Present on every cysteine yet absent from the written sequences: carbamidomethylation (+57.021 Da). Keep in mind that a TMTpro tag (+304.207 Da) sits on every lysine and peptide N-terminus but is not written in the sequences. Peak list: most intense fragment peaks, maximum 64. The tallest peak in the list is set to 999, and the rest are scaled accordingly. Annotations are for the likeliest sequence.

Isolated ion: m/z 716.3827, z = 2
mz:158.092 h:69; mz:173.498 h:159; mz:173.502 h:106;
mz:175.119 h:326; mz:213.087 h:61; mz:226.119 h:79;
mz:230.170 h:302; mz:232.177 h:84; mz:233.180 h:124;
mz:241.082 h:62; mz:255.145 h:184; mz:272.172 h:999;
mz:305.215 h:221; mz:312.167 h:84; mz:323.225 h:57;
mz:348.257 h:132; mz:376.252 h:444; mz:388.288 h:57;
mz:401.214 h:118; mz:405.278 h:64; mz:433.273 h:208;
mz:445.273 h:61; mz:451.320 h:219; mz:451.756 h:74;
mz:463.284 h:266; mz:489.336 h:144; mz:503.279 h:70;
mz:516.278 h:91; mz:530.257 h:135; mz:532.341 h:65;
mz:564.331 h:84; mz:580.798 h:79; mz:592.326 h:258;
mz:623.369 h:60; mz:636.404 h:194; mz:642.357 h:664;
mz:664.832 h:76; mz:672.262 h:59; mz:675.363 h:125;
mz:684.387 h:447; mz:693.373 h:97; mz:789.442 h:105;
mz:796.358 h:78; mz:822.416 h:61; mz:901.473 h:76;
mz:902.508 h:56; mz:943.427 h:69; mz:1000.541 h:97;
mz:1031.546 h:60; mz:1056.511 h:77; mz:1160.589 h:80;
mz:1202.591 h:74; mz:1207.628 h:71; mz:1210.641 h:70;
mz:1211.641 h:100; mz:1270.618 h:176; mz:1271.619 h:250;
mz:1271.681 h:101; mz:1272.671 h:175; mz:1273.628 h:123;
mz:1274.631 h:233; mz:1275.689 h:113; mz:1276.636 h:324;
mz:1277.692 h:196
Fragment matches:
- y1-NH3, 158.092
- y1, 175.119
- y2-NH3, 255.145
- y2, 272.172
- intact tag, 305.215
- a1, 348.257
- b1, 376.252
- y3, 401.214
- b5(2+), 451.756
- b2, 489.336
- b6(2+), 516.278
- y4, 530.257
- b7(2+), 580.798
- b3, 636.404
- y6, 796.358
- b5, 902.508
- y7, 943.427
- b6, 1031.546
- y8, 1056.511
- b7, 1160.589
ID: AIFHEEEPR
ID confidence: very strong
Mods: only the fixed ones
Elemental formula: C58[13C]7H99N15[15N]2O19
Theoretical neutral mass: 1430.7479 Da
Precursor error: +2.1 ppm
Matched intensity: 36%
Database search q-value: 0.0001

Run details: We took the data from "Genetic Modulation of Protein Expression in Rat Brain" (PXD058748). Biological source: Rattus norvegicus. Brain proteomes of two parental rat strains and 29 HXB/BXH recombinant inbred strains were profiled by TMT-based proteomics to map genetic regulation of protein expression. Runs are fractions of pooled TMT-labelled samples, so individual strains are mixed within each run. Recorded for this sample: material: whole brain. The proteins had been digested by trypsin. Fragment spectra were generated by HCD and measured on Orbitrap Fusion.